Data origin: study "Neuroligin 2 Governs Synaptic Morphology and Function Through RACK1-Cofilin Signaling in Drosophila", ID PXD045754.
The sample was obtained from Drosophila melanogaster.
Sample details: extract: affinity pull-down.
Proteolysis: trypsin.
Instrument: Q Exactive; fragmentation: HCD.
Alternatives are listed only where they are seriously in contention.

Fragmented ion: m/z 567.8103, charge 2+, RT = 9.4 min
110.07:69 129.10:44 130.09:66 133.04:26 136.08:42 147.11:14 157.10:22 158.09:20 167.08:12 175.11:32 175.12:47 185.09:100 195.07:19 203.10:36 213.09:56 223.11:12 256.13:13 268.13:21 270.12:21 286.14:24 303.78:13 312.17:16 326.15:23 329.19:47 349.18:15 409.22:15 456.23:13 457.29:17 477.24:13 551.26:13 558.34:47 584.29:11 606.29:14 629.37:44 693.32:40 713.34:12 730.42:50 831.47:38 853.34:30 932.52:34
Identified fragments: b2-H2O 185.09, y7 730.42, y3 329.19, y5 558.34, y6 629.37, y8 831.47, b2 203.10, y9 932.52, a2 175.11, b3-H2O 286.14, y1-NH3 158.09, y4 457.29, y3-NH3 312.17
Suggested sequence: TTTTTATKPGR [0.99]
Modifications: none
Molecular formula: C46H83N15O18
Calculated mass: 1133.6041 Da
Precursor error: +1.8 ppm
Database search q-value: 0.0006
Protein: HL04814p (slf, Q8SZK9)
Location: 22-32
Observed mass: 1133.606 Da
Order taken from the database: P9-R11